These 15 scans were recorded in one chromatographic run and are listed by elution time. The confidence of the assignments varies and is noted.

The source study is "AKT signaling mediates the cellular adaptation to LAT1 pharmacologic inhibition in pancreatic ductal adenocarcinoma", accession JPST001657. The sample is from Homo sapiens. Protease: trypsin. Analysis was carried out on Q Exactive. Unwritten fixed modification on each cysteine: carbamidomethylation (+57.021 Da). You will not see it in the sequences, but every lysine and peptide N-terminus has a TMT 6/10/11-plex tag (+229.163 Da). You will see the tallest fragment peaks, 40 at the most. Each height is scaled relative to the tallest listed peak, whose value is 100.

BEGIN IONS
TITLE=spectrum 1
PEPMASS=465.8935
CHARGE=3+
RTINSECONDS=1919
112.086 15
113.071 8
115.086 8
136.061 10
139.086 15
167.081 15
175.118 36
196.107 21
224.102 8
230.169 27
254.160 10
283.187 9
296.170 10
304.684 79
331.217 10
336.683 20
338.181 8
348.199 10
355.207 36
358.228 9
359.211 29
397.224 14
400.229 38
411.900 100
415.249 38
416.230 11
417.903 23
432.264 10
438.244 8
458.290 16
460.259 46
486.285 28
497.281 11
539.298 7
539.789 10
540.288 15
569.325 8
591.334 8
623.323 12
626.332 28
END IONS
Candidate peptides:
* GAGATSGS[Phospho]PPAGR as its M+1 isotope - moderate, 75%
* GAGATS[Phospho]GSPPAGR as its M+1 isotope - very low, 5%
The fragments leave the site open.
Labelled peaks, assuming the first: y1 = 175.118 | y4 = 400.229 | y5 = 497.281 | b2 = 358.228 | b3 = 415.249 | b4 = 486.285 | y7-H3PO4 = 623.323 | b5-H2O = 569.325 | a4 = 458.290 | imm(R-NH3) = 112.086 | whole tag = 230.169

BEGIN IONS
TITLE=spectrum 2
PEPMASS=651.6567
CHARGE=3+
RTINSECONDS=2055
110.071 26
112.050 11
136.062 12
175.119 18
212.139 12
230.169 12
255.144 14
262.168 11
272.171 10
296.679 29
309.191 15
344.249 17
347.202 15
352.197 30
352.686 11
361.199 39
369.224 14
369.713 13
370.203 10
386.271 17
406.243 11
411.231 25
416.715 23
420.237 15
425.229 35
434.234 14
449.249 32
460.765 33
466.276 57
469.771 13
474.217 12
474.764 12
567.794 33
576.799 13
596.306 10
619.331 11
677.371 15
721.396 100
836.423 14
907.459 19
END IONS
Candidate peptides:
* RHS[Phospho]EQVANGPTPPPR as its M+1 isotope - moderate, 80%
* RHSEQVAN[Deamidated]GPT[Phospho]PPPR - very low, 10%
Labelled peaks, assuming the first: y1 = 175.119 | y2 = 272.171 | y3 = 369.224 | y4 = 466.276 | y7 = 721.396 | y7++ = 361.199 | b1 = 386.271 | b2++ = 262.168 | b5++ = 474.217 | y2-NH3 = 255.144 | y3-NH3 = 352.197 | y4-NH3 = 449.249 | y7-NH3++ = 352.686 | b3-H3PO4++ = 296.679 | b5-H3PO4++ = 425.229 | b6-H3PO4++ = 474.764 | imm(H) = 110.071 | whole tag = 230.169

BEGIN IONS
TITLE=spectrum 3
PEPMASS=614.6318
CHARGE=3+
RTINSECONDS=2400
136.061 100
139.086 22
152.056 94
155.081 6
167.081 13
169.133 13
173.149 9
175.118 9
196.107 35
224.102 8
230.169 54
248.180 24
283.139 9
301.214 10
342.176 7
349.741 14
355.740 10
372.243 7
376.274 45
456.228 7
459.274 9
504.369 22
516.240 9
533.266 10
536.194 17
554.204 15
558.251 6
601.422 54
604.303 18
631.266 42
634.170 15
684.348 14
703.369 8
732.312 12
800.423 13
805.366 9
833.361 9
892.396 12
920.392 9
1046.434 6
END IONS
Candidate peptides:
* AASSSS[Phospho]PGSPVASSPSR as its M+1 isotope - low, 50%
* AASSS[Phospho]SPGSPVASSPSR as its M+1 isotope - very low, 15%
* AASS[Phospho]SSPGSPVASSPSR as its M+1 isotope - very low, 15%
* AASSSSPGS[Phospho]PVASSPSR as its M+1 isotope - very low, 15%
The fragments leave the site open.
Labelled peaks, assuming the first: y1 = 175.118 | y5 = 533.266 | y6 = 604.303 | y7 = 703.369 | y8 = 800.423 | b2 = 372.243 | b3 = 459.274 | y3-NH3 = 342.176 | y5-NH3 = 516.240 | whole tag = 230.169

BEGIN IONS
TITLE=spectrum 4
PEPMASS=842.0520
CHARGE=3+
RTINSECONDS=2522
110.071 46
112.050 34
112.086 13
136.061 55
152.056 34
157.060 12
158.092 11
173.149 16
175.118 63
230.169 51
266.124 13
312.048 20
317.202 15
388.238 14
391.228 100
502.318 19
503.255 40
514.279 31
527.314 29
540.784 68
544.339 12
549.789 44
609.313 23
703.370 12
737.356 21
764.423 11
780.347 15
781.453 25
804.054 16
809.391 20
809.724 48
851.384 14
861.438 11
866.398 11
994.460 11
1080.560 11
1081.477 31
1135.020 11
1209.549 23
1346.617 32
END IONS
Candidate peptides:
* SARPGT[Phospho]PSDHQSQEASQFER - very high, 99%
Formula: C98[13C]4H160N32[15N]O40P
Precursor error: -0.0 ppm
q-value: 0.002
Labelled peaks: y1 = 175.118 | y6 = 737.356 | y7 = 866.398 | y8 = 994.460 | y9 = 1081.477 | y10 = 1209.549 | y11 = 1346.617 | b1 = 317.202 | b2 = 388.238 | b3 = 544.339 | y1-NH3 = 158.092 | b3-NH3 = 527.314 | b6-H3PO4 = 781.453 | b6-H3PO4++ = 391.228 | b9-H3PO4 = 1080.560 | b9-H3PO4++ = 540.784 | b10-H3PO4++ = 609.313 | prec-H3PO4+++ = 809.391 | internal HQ = 266.124 | imm(H) = 110.071 | imm(R-NH3) = 112.086 | whole tag = 230.169 | prec-H3PO4+++ isotope = 809.724

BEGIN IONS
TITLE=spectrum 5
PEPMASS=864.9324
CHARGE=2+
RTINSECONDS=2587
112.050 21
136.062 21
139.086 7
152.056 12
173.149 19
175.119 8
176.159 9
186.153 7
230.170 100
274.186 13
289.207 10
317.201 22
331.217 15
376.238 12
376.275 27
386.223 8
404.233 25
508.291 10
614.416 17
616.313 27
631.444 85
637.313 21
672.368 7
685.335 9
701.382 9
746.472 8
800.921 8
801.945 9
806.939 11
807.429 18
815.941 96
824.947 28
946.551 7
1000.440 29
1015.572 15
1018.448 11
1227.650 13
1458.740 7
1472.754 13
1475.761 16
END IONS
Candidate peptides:
* SSPDS[Phospho]AEDVRK - very high, 99%
Formula: C63[13C]8H120N17[15N]2O28P
Precursor error: +0.3 ppm
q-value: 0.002
Labelled peaks: y1 = 376.275 | y3 = 631.444 | y4 = 746.472 | y6 = 946.551 | b1 = 317.201 | b2 = 404.233 | b4 = 616.313 | y3-NH3 = 614.416 | y7-H3PO4 = 1015.572 | y7-H3PO4++ = 508.291 | y9-H3PO4 = 1227.650 | b2-H2O = 386.223 | b5-H3PO4 = 685.335 | b8-H3PO4 = 1000.440 | a1 = 289.207 | a2 = 376.238 | prec-H3PO4++ = 815.941 | whole tag = 230.170

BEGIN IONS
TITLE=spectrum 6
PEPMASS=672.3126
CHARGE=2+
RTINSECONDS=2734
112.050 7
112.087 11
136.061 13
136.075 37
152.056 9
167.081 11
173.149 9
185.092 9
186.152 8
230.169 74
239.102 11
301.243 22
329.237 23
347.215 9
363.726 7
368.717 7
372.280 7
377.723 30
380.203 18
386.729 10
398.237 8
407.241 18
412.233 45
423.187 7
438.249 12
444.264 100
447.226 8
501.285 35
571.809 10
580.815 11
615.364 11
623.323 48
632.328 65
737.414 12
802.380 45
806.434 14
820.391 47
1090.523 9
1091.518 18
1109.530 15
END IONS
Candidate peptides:
* VDGPRS[Phospho]PSYG - very high, 99%
Formula: C52[13C]4H88N14[15N]O21P
Precursor error: -1.1 ppm
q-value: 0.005
Labelled peaks: y2 = 239.102 | y4 = 423.187 | b1 = 329.237 | b2 = 444.264 | b3 = 501.285 | b5++ = 377.723 | y8-H3PO4 = 802.380 | b5-NH3 = 737.414 | b5-H2O++ = 368.717 | b6-H3PO4++ = 412.233 | a1 = 301.243 | prec-H3PO4++ = 623.323 | internal PS-H2O = 167.081 | internal PS = 185.092 | imm(R-NH3) = 112.087 | imm(Y) = 136.075 | whole tag = 230.169

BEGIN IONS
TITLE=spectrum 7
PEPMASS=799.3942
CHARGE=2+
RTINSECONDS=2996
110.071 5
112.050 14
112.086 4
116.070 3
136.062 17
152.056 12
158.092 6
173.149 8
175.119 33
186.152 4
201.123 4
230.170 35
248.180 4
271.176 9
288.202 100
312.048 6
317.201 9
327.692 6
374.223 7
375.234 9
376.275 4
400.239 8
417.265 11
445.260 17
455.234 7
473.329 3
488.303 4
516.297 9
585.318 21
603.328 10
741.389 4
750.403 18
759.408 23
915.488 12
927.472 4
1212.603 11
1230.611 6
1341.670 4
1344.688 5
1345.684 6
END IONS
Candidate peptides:
* SGAAS[Phospho]PTGSAVDIR - high, 85%
* SGAASPTGS[Phospho]AVDIR - very low, 5%
* SGAASPT[Phospho]GSAVDIR - very low, 5%
The fragments leave the site open.
Formula: C60[13C]4H110N18[15N]O26P
Precursor error: +1.7 ppm
Labelled peaks, assuming the first: y1 = 175.119 | y2 = 288.202 | y9 = 915.488 | b1 = 317.201 | b2 = 374.223 | b3 = 445.260 | b4 = 516.297 | y1-NH3 = 158.092 | y2-NH3 = 271.176 | b5-H3PO4 = 585.318 | b9-H3PO4 = 927.472 | b12-H3PO4 = 1212.603 | a3 = 417.265 | a4 = 488.303 | prec-H3PO4++ = 750.403 | imm(R-NH3) = 112.086 | whole tag = 230.170

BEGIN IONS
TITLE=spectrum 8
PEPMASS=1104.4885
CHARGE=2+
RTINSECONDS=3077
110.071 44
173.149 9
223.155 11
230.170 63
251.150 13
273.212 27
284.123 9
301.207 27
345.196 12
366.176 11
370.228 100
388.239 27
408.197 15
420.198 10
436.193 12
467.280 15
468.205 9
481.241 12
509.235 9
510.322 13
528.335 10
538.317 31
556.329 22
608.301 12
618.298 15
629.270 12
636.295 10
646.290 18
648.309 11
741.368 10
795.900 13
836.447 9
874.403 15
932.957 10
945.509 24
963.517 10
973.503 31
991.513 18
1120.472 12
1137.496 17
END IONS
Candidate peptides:
* AS[Phospho]PAPGSGHPEGPGAHLDMN - high, 90%
Formula: C87[13C]4H140N26[15N]O33PS
Precursor error: -2.0 ppm
Labelled peaks: y5 = 629.270 | y11 = 1137.496 | b1 = 301.207 | b2 = 468.205 | b4 = 636.295 | y11-NH3 = 1120.472 | b2-H3PO4 = 370.228 | b3-H3PO4 = 467.280 | b4-H3PO4 = 538.317 | b8-H3PO4 = 836.447 | b9-H3PO4 = 973.503 | b15-H3PO4++ = 741.368 | a1 = 273.212 | a4 = 608.301 | internal HL-CO = 223.155 | internal HL = 251.150 | internal PEG = 284.123 | internal HLD = 366.176 | internal PGSGH = 436.193 | internal PEGPGA = 509.235 | imm(H) = 110.071 | whole tag = 230.170

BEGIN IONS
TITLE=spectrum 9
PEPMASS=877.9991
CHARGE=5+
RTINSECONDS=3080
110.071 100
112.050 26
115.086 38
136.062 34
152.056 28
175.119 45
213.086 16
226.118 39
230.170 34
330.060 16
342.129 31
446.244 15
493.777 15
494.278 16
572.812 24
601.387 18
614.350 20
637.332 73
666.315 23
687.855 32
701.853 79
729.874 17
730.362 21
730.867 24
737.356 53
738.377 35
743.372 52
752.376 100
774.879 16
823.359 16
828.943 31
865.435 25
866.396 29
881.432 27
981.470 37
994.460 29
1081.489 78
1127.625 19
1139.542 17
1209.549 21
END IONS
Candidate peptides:
* TDRVGVEASEET[Phospho]PQTSSSSARPGTPSDHQSQEASQFER as its M+1 isotope - very low, 35%
* TDRVGVEASEETPQTSSSSARPGT[Phospho]PSDHQSQEASQFER as its M+1 isotope - very low, 20%
* TDRVGVEASEETPQTS[Phospho]SSSARPGTPSDHQSQEASQFER as its M+1 isotope - very low, 5%
* TDRVGVEASEETPQTSS[Phospho]SSARPGTPSDHQSQEASQFER as its M+1 isotope - very low, 5%
The fragments leave the site open.
Labelled peaks, assuming the first: y1 = 175.119 | y3++ = 226.118 | y5 = 666.315 | y6 = 737.356 | y7 = 866.396 | y8 = 994.460 | y9 = 1081.489 | y10 = 1209.549 | y14++ = 823.359 | b2 = 446.244 | b7++ = 493.777 | b9++ = 572.812 | b10++ = 637.332 | b11++ = 701.853 | b12-H3PO4++ = 743.372 | imm(H) = 110.071 | whole tag = 230.170 | b7++ isotope = 494.278

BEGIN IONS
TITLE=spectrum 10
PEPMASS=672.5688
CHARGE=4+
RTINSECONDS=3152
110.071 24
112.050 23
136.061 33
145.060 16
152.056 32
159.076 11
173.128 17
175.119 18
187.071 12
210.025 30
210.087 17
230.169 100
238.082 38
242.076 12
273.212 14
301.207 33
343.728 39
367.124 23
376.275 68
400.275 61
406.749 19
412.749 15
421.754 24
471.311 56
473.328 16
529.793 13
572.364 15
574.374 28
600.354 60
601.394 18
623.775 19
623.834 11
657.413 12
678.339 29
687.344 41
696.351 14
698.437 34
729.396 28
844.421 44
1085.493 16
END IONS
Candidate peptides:
* AVAEEDNGSIGEETDSS[Phospho]PGRK as its M+1 isotope - moderate, 70%
* AVAEEDNGSIGEETDS[Phospho]SPGRK as its M+1 isotope - very low, 25%
The fragments leave the site open.
Labelled peaks, assuming the first: y1 = 376.275 | y4++ = 343.728 | b1 = 301.207 | b2 = 400.275 | b3 = 471.311 | b4 = 600.354 | b5 = 729.396 | b6 = 844.421 | y6-H3PO4++ = 421.754 | y8-H3PO4++ = 529.793 | y11-H3PO4++ = 687.344 | b9-NH3 = 1085.493 | a1 = 273.212 | internal GS = 145.060 | internal GE-CO = 159.076 | internal GE = 187.071 | whole tag = 230.169

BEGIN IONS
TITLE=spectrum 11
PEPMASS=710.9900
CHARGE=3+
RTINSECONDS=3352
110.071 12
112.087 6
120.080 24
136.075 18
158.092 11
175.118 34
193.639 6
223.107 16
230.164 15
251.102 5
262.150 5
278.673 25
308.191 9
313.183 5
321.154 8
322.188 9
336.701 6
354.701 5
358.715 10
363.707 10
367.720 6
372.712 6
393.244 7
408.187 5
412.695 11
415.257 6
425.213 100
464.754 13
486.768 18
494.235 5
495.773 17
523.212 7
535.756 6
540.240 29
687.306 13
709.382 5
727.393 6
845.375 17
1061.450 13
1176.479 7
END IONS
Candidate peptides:
* RTS[Phospho]STLDSEGTFNSYR as its M+1 isotope - very low, 20%
* RTSSTLDSEGT[Phospho]FN[Deamidated]SYR - very low, 10%
* RT[Phospho]SSTLDSEGTFNSYR as its M+1 isotope - very low, 5%
Labelled peaks, assuming the first: y1 = 175.118 | y3 = 425.213 | b1++ = 193.639 | b7++ = 535.756 | y1-NH3 = 158.092 | y2-NH3 = 321.154 | y3-NH3 = 408.187 | b3-H3PO4++ = 278.673 | b4-H3PO4++ = 322.188 | b5-H3PO4++ = 372.712 | b5-H2O++ = 412.695 | b7-H3PO4++ = 486.768 | internal SY-CO = 223.107 | internal SY = 251.102 | imm(R-NH3) = 112.087 | imm(F) = 120.080 | imm(Y) = 136.075

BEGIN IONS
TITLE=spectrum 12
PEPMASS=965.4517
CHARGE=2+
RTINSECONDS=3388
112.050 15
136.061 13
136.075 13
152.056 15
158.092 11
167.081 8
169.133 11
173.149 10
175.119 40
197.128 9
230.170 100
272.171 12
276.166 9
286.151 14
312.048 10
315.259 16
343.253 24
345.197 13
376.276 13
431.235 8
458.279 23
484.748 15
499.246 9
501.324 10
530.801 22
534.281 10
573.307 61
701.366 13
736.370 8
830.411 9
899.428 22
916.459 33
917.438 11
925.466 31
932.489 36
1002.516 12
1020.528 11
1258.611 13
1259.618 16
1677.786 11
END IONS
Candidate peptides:
* LDDQES[Phospho]PVYAAQQR as its M+1 isotope - high, 95%
Formula: C76[13C]4H127N21[15N]O31P
Labelled peaks: y1 = 175.119 | y3 = 431.235 | y6 = 736.370 | y8 = 932.489 | b1 = 343.253 | b2 = 458.279 | b3 = 573.307 | b4 = 701.366 | b5 = 830.411 | y1-NH3 = 158.092 | y2-NH3 = 286.151 | b6-H3PO4 = 899.428 | b9-H3PO4 = 1258.611 | a1 = 315.259 | internal PV-CO = 169.133 | internal PV = 197.128 | imm(Y) = 136.075 | whole tag = 230.170 | b9-H3PO4 isotope = 1259.618

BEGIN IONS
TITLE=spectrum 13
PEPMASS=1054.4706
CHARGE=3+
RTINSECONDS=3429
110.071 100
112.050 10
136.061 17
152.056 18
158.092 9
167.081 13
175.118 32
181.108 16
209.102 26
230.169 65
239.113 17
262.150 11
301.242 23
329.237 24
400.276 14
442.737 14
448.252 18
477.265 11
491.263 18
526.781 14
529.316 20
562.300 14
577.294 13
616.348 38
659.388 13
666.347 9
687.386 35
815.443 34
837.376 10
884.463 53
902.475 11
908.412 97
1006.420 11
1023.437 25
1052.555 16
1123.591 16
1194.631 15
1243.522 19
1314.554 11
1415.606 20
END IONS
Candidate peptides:
* VAESAQSPAAAHT[Phospho]TDTAGYN[Deamidated]AMEESVSR - low, 60%
* VAESAQS[Phospho]PAAAHTTDTAGYNAMEESVSR as its M+1 isotope - very low, 30%
Labelled peaks, assuming the first: y1 = 175.118 | y2 = 262.150 | y4 = 448.252 | y5 = 577.294 | y7 = 837.376 | y8 = 908.412 | y9 = 1023.437 | y11 = 1243.522 | y12 = 1314.554 | y13 = 1415.606 | b1 = 329.237 | b2 = 400.276 | b3 = 529.316 | b4 = 616.348 | b5 = 687.386 | b6 = 815.443 | b7 = 902.475 | y1-NH3 = 158.092 | y9-NH3 = 1006.420 | b7-H2O = 884.463 | b9-H2O = 1052.555 | b10-H2O = 1123.591 | b11-H2O = 1194.631 | b12-H2O++ = 666.347 | a1 = 301.242 | a5 = 659.388 | internal AH-CO = 181.108 | internal AH = 209.102 | imm(H) = 110.071 | whole tag = 230.169

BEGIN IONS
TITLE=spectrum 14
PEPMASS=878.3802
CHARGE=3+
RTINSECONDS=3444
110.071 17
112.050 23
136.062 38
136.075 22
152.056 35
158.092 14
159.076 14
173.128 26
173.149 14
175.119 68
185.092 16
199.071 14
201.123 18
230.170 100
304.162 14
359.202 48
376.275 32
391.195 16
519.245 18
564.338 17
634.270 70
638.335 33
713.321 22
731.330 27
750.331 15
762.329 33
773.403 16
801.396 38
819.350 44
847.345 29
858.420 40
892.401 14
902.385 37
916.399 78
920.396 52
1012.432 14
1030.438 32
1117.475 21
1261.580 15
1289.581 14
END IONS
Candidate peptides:
* ECDQGTLSASLNPSNSESS[Phospho]PSR as its M+1 isotope - moderate, 65%
* ECDQGTLSASLNPSNSES[Phospho]SPSR as its M+1 isotope - very low, 15%
* ECDQGTLSASLNPSNS[Phospho]ESSPSR as its M+1 isotope - very low, 10%
The fragments leave the site open.
Labelled peaks, assuming the first: y1 = 175.119 | y3 = 359.202 | b2 = 519.245 | b3 = 634.270 | b4 = 762.329 | b5 = 819.350 | b6 = 920.396 | y1-NH3 = 158.092 | y7-H3PO4 = 731.330 | y17-H3PO4++ = 858.420 | b6-H2O = 902.385 | a6 = 892.401 | whole tag = 230.170

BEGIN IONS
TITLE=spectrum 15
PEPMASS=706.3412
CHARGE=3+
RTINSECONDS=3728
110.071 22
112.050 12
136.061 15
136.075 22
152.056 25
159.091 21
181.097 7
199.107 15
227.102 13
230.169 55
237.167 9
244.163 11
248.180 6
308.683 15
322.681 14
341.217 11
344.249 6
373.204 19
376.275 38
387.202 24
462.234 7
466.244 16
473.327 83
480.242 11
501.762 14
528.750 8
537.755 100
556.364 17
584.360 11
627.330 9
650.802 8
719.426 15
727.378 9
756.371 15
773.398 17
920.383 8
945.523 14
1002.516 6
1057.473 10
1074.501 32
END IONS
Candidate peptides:
* REEEWDPEYT[Phospho]PK - very high, 99%
Formula: C86[13C]8H140N19[15N]2O32P
Precursor error: +4.6 ppm
Labelled peaks: y1 = 376.275 | y2 = 473.327 | y2++ = 237.167 | b3++ = 322.681 | b4 = 773.398 | b4++ = 387.202 | b5++ = 480.242 | b6 = 1074.501 | b6++ = 537.755 | b8++ = 650.802 | y3-H3PO4 = 556.364 | y4-H3PO4 = 719.426 | y6-H3PO4 = 945.523 | b3-NH3 = 627.330 | b4-NH3 = 756.371 | b6-NH3 = 1057.473 | b6-H2O++ = 528.750 | internal PE-CO = 199.107 | internal PE = 227.102 | imm(Y) = 136.075 | imm(W) = 159.091 | whole tag = 230.169